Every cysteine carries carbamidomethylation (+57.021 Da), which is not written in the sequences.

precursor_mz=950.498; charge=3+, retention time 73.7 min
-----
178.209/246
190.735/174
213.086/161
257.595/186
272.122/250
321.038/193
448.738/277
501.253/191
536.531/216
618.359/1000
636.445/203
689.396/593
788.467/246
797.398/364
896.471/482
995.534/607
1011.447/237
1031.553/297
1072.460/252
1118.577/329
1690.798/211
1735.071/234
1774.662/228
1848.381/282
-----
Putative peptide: VAEALEYGMVGINTGLISNEVAPFGGIK - low, 60%
Annotation: 272.122 AEA internal, 618.359 y6, 689.396 y7, 788.467 y8, 1031.553 y10, 1118.577 y11

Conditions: Proteolytic enzyme: trypsin. Fragmentation: HCD; instrument: Orbitrap Fusion Lumos.